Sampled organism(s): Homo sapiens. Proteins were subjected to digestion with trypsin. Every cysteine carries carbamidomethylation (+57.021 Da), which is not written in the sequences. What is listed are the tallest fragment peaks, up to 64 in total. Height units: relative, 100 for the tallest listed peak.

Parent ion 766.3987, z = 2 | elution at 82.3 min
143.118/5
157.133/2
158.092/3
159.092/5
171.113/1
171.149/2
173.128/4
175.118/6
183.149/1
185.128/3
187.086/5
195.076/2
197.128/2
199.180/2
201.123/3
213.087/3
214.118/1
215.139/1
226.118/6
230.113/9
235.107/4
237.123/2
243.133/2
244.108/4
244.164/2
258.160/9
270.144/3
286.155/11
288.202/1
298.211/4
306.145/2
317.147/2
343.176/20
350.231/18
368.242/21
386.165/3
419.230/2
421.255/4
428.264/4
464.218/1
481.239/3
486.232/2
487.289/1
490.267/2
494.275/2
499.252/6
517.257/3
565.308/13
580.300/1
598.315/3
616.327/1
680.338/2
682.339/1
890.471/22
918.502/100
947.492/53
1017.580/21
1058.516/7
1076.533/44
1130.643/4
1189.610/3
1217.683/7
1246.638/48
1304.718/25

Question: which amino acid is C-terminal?
Arginine (R).

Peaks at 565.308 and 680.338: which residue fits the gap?
Observed 115.030, residue mass 115.027, matched to aspartate (D).

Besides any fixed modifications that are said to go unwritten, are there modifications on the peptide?
None to report.

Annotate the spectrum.
175.118 (y1); 494.275 (y4); 565.308 (y5); 680.338 (y6); 890.471 (y8); 947.492 (y9); 1076.533 (y10); 1189.610 (y11); 1246.638 (y12); 286.155 (b2); 343.176 (b3); 158.092 (y1-NH3); 1058.516 (y10-H2O); 258.160 (a2); 143.118 (internal GI-CO); 171.113 (internal GI); 215.139 (internal IE-CO); 243.133 (internal IE); 244.108 (internal WG); 486.232 (internal WGIE); 159.092 (W immonium)

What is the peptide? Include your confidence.
VWGIEGPIDAAFTR (prob. 0.99)

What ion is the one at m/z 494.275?
m/z 494.275 is assigned as y4, that is, the last 4 residues (AFTR), charge 1+.

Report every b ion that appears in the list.
b2 and b3.

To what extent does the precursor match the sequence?
The mass error is -0.2 ppm, as the calculated m/z is 766.3988.